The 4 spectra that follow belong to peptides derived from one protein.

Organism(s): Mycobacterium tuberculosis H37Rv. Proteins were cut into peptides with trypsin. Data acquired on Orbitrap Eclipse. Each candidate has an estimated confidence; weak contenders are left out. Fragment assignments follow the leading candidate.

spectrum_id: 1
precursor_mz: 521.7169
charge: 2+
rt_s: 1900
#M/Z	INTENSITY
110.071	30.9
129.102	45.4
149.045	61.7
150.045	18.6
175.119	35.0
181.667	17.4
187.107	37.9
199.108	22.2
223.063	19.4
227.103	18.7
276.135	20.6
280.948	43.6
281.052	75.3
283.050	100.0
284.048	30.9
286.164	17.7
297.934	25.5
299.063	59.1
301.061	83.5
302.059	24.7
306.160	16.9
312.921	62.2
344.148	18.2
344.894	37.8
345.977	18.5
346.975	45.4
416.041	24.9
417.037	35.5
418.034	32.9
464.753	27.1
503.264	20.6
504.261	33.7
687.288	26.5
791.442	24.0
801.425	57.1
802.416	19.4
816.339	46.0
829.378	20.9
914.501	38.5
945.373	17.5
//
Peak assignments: 175.119: y1, 306.160: y2, 687.288: y5, 344.148: y5++, 816.339: y6, 945.373: y7, 227.103: b2, 199.108: a2, 110.071: imm(H)
Proposed peptides:
1. PEEHDEMR (firm)

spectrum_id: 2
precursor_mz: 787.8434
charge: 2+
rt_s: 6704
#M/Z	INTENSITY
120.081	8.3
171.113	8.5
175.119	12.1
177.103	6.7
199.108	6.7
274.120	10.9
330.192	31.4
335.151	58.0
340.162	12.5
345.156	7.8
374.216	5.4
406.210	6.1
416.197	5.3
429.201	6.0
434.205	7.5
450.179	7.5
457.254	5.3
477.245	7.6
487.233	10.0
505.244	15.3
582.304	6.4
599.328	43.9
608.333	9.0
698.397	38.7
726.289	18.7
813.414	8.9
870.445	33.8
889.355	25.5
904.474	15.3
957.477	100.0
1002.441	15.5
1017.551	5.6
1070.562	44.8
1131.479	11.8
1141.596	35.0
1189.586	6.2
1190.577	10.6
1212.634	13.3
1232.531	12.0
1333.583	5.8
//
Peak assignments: 175.119: y1, 335.151: y2, 450.179: y3, 726.289: y5, 889.355: y6, 1002.441: y7, 1131.479: y8, 1232.531: y9, 1333.583: y10, 429.201: int(PTTE), 120.081: imm(F)
Proposed peptides:
1. GSPTTELYFEN[Deamidated]C[Carbamidomethyl]R (firm)

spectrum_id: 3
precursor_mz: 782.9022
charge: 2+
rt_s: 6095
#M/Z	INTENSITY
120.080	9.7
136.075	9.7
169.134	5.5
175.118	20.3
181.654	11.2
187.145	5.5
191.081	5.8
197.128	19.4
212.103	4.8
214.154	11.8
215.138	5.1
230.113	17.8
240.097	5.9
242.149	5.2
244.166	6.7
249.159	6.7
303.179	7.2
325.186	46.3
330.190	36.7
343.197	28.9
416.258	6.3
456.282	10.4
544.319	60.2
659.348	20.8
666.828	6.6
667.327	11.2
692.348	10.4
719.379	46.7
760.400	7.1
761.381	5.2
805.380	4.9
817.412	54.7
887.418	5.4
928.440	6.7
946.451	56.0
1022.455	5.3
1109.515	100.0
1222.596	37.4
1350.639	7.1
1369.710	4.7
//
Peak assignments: 175.118: y1, 303.179: y2, 416.258: y3, 544.319: y4, 659.348: y5, 760.400: y6, 817.412: y7, 946.451: y8, 1109.515: y9, 1222.596: y10, 1350.639: y11, 215.138: b2, 343.197: b3, 456.282: b4, 928.440: y8-H2O, 666.828: y11-H2O++, 667.327: y11-NH3++, 197.128: b2-H2O, 325.186: b3-H2O, 187.145: a2, 212.103: int(TQ-H2O), 214.154: int(QI-CO), 230.113: int(TQ), 242.149: int(QI), 136.075: imm(Y)
Proposed peptides:
1. ITQIYEGTN[Deamidated]QIQR (firm)

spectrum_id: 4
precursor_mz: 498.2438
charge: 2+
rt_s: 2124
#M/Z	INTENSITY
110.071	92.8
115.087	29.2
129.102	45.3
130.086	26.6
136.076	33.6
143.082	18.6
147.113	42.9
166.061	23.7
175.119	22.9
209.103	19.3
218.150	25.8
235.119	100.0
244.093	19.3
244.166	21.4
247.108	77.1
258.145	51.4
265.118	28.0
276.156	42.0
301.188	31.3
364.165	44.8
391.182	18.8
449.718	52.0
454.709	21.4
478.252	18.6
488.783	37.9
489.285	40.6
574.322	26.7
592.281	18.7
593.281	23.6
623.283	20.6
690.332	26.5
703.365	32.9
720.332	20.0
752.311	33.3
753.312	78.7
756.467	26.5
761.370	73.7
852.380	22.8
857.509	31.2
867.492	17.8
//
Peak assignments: 147.113: y1, 276.156: y2, 391.182: y3, 690.332: y6, 761.370: y7, 449.718: y8++, 235.119: b2, 720.332: b7, 129.102: y1-H2O, 130.086: y1-NH3, 258.145: y2-H2O, 110.071: imm(H)
Proposed peptides:
1. PHAAEVDEK (firm)

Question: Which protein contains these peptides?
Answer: Probable acyl-CoA dehydrogenase FadE25 (fadE25, P9WQG1).

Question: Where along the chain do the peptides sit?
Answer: PEEHDEMR (16-23), PHAAEVDEK (36-44), GSPTTELYFENCR (215-227), ITQIYEGTNQIQR (368-380).

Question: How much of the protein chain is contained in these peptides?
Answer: The sequence coverage is 43 of 389 residues, equal to 11%.